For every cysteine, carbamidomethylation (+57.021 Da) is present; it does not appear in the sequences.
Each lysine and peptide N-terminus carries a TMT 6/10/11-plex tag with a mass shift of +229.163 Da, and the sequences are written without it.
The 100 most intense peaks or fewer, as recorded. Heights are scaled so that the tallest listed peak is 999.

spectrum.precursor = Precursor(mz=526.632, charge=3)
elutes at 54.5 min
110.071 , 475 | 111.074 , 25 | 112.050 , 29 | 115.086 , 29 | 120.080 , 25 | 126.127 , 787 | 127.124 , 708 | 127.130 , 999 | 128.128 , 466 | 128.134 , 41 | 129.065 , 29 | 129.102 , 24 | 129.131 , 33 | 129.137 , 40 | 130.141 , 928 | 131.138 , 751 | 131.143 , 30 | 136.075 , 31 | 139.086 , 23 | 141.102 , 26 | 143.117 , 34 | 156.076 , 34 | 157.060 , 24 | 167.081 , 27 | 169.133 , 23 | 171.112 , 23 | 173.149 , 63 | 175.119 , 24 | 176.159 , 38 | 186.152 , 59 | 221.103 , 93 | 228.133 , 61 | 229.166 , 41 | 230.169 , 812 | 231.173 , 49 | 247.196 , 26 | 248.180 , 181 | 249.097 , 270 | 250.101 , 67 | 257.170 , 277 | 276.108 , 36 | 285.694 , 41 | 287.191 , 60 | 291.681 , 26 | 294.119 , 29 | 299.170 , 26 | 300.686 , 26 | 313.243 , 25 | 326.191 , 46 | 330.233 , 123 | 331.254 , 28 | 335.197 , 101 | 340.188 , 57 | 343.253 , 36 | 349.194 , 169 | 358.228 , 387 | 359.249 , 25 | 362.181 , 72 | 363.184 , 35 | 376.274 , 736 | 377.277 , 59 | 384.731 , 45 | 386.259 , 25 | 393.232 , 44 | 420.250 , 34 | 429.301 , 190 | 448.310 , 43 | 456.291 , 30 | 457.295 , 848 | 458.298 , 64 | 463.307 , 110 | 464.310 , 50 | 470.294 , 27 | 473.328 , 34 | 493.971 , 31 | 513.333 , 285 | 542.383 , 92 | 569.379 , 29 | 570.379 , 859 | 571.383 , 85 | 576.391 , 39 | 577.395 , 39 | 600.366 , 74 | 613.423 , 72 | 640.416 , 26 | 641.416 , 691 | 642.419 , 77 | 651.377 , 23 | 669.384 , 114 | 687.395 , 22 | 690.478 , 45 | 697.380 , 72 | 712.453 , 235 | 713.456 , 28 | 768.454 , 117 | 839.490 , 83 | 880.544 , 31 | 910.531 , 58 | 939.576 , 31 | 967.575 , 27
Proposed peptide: GAVLAAVS(ph)SHK 0.98
Elemental formula: C61[13C]8H119N16[15N]2O21P; Bonds covered: 9 of 10; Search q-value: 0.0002; Measured neutral mass: 1576.874 Da
Annotation: y1 376.274, y2 513.333, y2++ 257.170, y3 600.366, y3++ 300.686, b1 287.191, b2 358.228, b3 457.295, b4 570.379, b5 641.416, b6 712.453, y1-NH3 359.249, y3-H2O++ 291.681, y4-H3PO4 669.384, y4-H3PO4++ 335.197, y5-H3PO4 768.454, y5-H3PO4++ 384.731, y6-H3PO4 839.490, y6-H3PO4++ 420.250, y7-H3PO4 910.531, b8-H3PO4 880.544, b9-H3PO4 967.575, a2 330.233, a3 429.301, a4 542.383, a5 613.423, precursor-H3PO4+++ 493.971, AV-CO internal 143.117, AV internal 171.112, imm(H) 110.071, whole tag 230.169, reporter ion 126.127, reporter ion 127.124, reporter ion 127.130, reporter ion 128.128, reporter ion 128.134, reporter ion 129.131, reporter ion 129.137, reporter ion 130.141, reporter ion 131.138, reporter ion 131.143, imm(H) isotope 111.074, whole tag isotope 231.173, y1 isotope 377.277, b3 isotope 458.298, b4 isotope 571.383, b5 isotope 642.419, b6 isotope 713.456

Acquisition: The sample is from Homo sapiens. Protease used: trypsin. Run on Q Exactive.